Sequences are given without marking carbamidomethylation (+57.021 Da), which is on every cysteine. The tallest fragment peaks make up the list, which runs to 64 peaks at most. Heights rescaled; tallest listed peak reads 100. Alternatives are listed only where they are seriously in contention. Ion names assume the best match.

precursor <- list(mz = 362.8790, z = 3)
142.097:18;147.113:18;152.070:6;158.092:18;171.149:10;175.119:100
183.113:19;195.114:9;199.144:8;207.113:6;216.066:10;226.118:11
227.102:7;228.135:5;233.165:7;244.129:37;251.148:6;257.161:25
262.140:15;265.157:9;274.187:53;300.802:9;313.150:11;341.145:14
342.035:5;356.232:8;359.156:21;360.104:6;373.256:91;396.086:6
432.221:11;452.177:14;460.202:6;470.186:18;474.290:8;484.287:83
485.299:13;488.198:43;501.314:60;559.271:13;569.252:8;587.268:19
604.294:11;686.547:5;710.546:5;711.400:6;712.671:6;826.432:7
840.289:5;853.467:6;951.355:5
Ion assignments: y1 +R (175.119), y2 +V (274.187), y3 +V (373.256), y4 +Q (501.314), b2 +KD (244.129), b3 +D (359.156), y1-17 (158.092), y2-17 (257.161), y3-17 (356.232), y4-17 (484.287), b2-18 (226.118), b2-17 (227.102), b3-18 (341.145), int VV-28 (171.149), int VV (199.144), int VQ (228.135)
Suggested sequence: KDDKVQVVR, confident, 99%
PTMs: none; Calculated monoisotopic mass: 1085.6193 Da; Intensity explained: 60%; Cleavages seen: 6 of 8; Protein match: Large ribosomal subunit protein uL24 (Rpl26-ps1, D4AE42); Location: 51-59; Species: Rattus norvegicus; Measured neutral mass: 1085.615 Da

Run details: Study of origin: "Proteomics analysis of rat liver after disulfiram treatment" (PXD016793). Sample from Rattus norvegicus. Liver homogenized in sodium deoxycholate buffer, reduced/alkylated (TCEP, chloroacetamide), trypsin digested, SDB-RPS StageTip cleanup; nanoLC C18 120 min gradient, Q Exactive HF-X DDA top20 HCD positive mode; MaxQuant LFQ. Experimental condition: strain: Sprague-Dawley; material: liver; treatment: disulfiram; dose: 100 mg/kg body weight; medium: standard diet; time: 12 weeks. Enzyme: trypsin. Peptide fragmentation: HCD.